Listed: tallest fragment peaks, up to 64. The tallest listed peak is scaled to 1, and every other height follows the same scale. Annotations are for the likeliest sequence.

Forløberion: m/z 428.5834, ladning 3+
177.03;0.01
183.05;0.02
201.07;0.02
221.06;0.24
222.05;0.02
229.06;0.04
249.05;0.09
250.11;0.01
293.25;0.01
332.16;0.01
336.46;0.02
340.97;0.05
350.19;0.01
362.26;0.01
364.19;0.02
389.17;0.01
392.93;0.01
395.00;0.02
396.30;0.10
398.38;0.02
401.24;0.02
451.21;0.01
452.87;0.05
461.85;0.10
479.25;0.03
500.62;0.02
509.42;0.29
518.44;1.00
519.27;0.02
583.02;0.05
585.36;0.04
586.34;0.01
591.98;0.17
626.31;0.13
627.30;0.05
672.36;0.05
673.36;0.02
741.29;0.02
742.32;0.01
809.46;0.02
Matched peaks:
- y(5), 585.36
- y(6) +S, 672.36
- y(8)++ +LH, 461.85
- y(9)++ +L, 518.44
- y(10)++ +F, 591.98
- b(2) +TF, 249.05
- y(7)-H2O++, 396.30
- y(8)-H2O++, 452.87
- y(9)-H2O++, 509.42
- y(10)-H2O++, 583.02
- a(2), 221.06
- y(5) isotope, 586.34
- y(6) isotope, 673.36
Rank 1: TFLLHSPLVEK, near certain
Monoisotopic mass: 1282.7285 Da
Share of listed intensity explained: 77%
Bond coverage: 5 of 10
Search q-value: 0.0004
Stretches of unproven order: L4-H5, P7-K11

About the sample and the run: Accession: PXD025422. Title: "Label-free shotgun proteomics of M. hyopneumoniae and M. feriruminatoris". The study covers Mesomycoplasma hyopneumoniae 232 and Mycoplasma feriruminatoris. Conditions of this sample: strain: 232; material: cells; medium: Hayflick medium without glucose with 0.5% sodium pyruvate; time: 48 h growth. Digestion enzyme: trypsin. Peptides were fragmented with CID and the spectra were recorded on LTQ Orbitrap Velos. Fragment masses are of low resolution, good to about 0.5 m/z.